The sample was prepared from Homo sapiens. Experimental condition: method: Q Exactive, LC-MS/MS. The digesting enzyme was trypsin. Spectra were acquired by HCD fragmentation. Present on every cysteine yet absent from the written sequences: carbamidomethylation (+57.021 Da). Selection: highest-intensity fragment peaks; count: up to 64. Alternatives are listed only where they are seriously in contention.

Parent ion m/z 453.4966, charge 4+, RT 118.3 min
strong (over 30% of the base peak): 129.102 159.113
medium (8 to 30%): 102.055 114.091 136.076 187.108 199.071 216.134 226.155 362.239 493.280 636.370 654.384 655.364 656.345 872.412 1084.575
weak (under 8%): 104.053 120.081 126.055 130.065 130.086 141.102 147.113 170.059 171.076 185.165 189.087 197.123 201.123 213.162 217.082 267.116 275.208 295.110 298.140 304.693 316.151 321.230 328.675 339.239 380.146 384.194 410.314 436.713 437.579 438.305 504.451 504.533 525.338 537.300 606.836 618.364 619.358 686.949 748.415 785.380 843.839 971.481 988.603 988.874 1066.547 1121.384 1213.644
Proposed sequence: SVESVPKLVSEYMSKK
Probability correct: 99%
Mods: none; Intensity explained: 86%; Bonds covered: 13 of 15; Taxon: Homo sapiens; Neutral mass: 1809.957 Da; Residues whose order the peaks leave open: S1-V2, S4-V5
Matched peaks: 147.113 (y1 +K) | 275.208 (y2 +K) | 362.239 (y3 +S) | 493.280 (y4 +M) | 656.345 (y5 +Y) | 328.675 (y5 2+) | 785.380 (y6 +E) | 872.412 (y7 +S) | 436.713 (y7 2+) | 971.481 (y8 +V) | 1084.575 (y9 +L) | 606.836 (y10 2+ +K) | 655.364 (y11 2+ +P) | 748.415 (y13 2+ +SV) | 187.108 (b2 +SV) | 316.151 (b3 +E) | 129.102 (y1-H2O) | 130.086 (y1-NH3) | 384.194 (y6-H2O 2+) | 1066.547 (y9-H2O) | 298.140 (b3-H2O) | 159.113 (a2) | 185.165 (internal-LV-CO) | 189.087 (internal-ES-CO) | 199.071 (internal-ES-H2O) | 213.162 (internal-LV) | 216.134 (internal-SK) | 217.082 (internal-ES) | 226.155 (internal-PK) | 267.116 (internal-YM-CO) | 295.110 (internal-YM) | 339.239 (internal-PKL) | 380.146 (internal-SEY) | 438.305 (internal-VPKL) | 525.338 (internal-PKLVS) | 654.384 (internal-PKLVSE) | 102.055 (immonium E) | 104.053 (immonium M) | 136.076 (immonium Y)